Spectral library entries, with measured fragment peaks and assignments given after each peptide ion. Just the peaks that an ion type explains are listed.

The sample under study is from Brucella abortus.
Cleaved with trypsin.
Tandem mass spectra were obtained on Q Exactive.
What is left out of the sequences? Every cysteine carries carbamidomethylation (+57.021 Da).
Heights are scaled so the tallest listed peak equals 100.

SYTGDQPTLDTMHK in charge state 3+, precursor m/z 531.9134
223.1083  100 a2+
136.0762  36 Y immonium
942.4719  34 y8+
129.1029  28 y1-H2O+
274.1038  15 int(TGD)
845.4200  14 y7+
631.2936  14 y5+
147.1131  13 y1+
251.1030  13 b2+
284.1718  12 y2+
744.3729  12 y6+
527.2609  11 y9-NH3++
516.2609  10 y4+
159.0771  10 int(TG)
244.0931  9 int(DQ)
634.2462  4 b6-H2O+
266.1624  4 y2-H2O+
402.1609  4 int(TGDQ)
130.0866  4 y1-NH3+
301.1141  3 int(GDQ)
471.7390  3 y8++
199.1072  3 int(PT)
215.1378  3 int(TL)
827.4106  3 y7-H2O+
173.0564  2 int(GD)
Probability correct: 99%

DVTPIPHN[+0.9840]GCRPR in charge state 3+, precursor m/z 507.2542
187.1090  100 a2+
497.7354  80 y8++
380.6802  44 y6++
602.8044  37 y10++
215.1032  35 b2+
235.1202  27 int(PH)
183.1502  27 int(PI-CO)
645.3283  25 y5+
489.2263  19 y8-NH3++
760.3493  19 y6+
323.1664  17 y5++
350.1462  16 int(PHN[+0.9840])
449.2114  12 y7++
653.3279  11 y11++
272.1721  11 y2+
743.3303  9 y6-NH3+
211.1452  8 int(PI)
175.1194  5 y1+
554.2771  5 y9++
316.1527  4 b3+
199.1083  4 int(TP)
977.4474  4 y8-NH3+
207.1244  4 int(PH-CO)
Probability correct: 99%

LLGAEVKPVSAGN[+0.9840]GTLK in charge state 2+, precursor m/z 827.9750
944.5059  100 y10+
1072.5992  34 y11+
418.2685  26 y4+
1171.6790  18 y12+
199.1809  16 a2+
714.8874  14 y15++
357.1775  14 int(GAEV)
484.2765  14 b5+
748.3829  13 y8+
926.4931  12 y10-H2O+
1428.7594  11 y15+
771.4229  11 y16++
371.1921  11 int(LGAE)
583.3415  11 b6+
258.1083  11 int(GAE)
147.1129  10 y1+
284.1977  9 b3+
1300.7030  8 y13+
590.3171  5 y6+
818.9662  5 precursor-H2O++
661.3528  5 y7+
555.3490  5 a6+
228.1715  5 int(VK)
456.2796  5 a5+
227.1753  4 b2+
533.2935  4 y5+
1395.7556  4 b15+
355.2359  4 b4+
1054.5859  3 y11-H2O+
242.1505  3 int(LGA)
361.2430  3 y3+
260.1949  3 y2+
711.4338  3 b7+
400.2555  3 y4-H2O+
327.2404  3 a4+
130.0868  3 y1-NH3+
240.0973  3 int(GAE-H2O)
201.0865  3 int(AE)
Probability correct: 99%

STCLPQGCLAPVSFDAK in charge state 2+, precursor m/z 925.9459
1389.6860  100 y13+
763.4000  83 y7+
331.1075  51 b3-H2O+
133.0434  49 C(cam) immonium
349.1182  39 b3+
1164.5747  37 y11+
695.3489  28 y13++
834.4371  25 y8+
627.2937  23 int(PQGCLA)
567.2797  19 y5+
226.1187  18 int(PQ)
246.1271  16 int(CL-CO)
218.1499  14 y2+
947.5245  12 y9+
1107.5533  10 y10+
556.2579  9 int(PQGCL)
480.2488  9 y4+
462.2039  8 b4+
333.1794  8 y3+
546.2601  8 int(PVSFD)
443.1750  7 int(PQGC)
189.0890  6 b2+
147.1142  6 y1+
1275.6089  6 y12-NH3+
129.1038  6 y1-H2O+
617.2978  6 int(PVSFDA)
745.3922  5 y7-H2O+
283.1427  3 int(PQG)
274.1234  3 int(CL)
1292.6244  3 y12+
686.8359  3 y13-NH3++
1354.6334  3 b13-NH3+
1502.7549  3 y14+
198.1249  3 int(PQ-CO)
130.0874  3 y1-NH3+
1371.6794  2 y13-H2O+
444.1857  2 b4-H2O+
Probability correct: 99%